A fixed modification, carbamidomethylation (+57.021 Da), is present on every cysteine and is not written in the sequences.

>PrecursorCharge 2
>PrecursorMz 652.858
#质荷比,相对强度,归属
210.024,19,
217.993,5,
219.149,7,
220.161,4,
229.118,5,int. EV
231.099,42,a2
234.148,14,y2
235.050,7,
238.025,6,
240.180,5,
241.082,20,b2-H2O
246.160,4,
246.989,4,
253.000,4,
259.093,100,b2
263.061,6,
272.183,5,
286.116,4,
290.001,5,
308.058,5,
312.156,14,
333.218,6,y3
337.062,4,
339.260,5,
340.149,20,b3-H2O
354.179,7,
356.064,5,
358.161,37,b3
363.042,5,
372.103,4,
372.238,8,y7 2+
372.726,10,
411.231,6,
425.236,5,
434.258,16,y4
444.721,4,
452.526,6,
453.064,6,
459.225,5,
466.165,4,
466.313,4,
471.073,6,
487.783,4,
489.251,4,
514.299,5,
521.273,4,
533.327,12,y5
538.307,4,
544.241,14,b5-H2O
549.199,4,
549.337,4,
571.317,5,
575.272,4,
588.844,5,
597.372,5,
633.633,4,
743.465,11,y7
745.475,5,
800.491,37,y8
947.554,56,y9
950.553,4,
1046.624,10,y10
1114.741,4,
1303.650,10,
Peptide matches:
#1 EEVFGPIVTVSK - 99%
Formula: C60H97N13O19
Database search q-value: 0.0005
Organism: Saccharomyces cerevisiae
Neutral mass: 1303.701 Da
Order not fixed by the main ion series: P6-I7, S11-K12

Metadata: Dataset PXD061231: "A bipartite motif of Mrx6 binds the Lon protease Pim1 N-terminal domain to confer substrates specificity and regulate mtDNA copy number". The analysed material came from Saccharomyces cerevisiae. Recorded for this sample: material: mitochondria. The protease here was trypsin. The data come from impact II. The peak lists were processed by MaxQuant, which moves fragments of known charge to their 1+ m/z.